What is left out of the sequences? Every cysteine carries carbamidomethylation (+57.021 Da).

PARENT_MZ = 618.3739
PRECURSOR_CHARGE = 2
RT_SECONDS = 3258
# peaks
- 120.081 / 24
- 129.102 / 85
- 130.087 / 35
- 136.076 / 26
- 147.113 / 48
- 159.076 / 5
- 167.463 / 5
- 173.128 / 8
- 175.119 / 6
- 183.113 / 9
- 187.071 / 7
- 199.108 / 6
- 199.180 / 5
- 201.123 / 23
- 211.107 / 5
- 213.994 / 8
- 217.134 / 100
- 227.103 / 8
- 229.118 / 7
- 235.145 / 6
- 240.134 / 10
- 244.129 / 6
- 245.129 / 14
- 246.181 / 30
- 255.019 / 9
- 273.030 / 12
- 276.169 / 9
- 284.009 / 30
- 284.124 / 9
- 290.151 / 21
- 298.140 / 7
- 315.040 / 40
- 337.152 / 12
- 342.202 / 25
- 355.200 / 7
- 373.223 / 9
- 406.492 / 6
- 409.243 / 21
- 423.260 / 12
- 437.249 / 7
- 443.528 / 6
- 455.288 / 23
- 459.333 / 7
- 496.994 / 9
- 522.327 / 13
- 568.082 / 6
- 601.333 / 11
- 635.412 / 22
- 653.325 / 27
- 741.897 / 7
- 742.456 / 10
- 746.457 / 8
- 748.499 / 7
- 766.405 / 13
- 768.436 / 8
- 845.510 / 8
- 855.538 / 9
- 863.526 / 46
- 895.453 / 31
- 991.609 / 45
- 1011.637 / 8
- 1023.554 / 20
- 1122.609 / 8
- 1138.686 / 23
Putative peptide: PFKDIILYVK, probability 0.99
Elemental formula: C62H98N12O14; Theoretical neutral mass: 1234.7325 Da; Error: +0.6 ppm; Matched intensity: 61%; Backbone bonds with an ion: 9 of 9; Protein match: eIF5-mimic protein 2 (BZW1, Q7L1Q6); Location: 270-279; Species: Homo sapiens; Measured neutral mass: 1234.733 Da; Order not shown by the fragments: none
Peaks accounted for:
imm F	120.08
y1-H2O	129.10
y1-NH3	130.09
imm Y	136.08
y1	147.11
internal-DI-CO	201.12
a2	217.13
internal-DI	229.12
internal-KD	244.13
b2	245.13
y2	246.18
internal-FK	276.17
internal-DII	342.20
b3	373.22
y3	409.24
y7-H2O^2	423.26
internal-DIIL	455.29
y4	522.33
b5	601.33
y5	635.41
y6	748.50
y7-H2O	845.51
y7	863.53
y8	991.61
y9	1138.69

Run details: In terms of species, the sample is from Homo sapiens. Fragmented using HCD.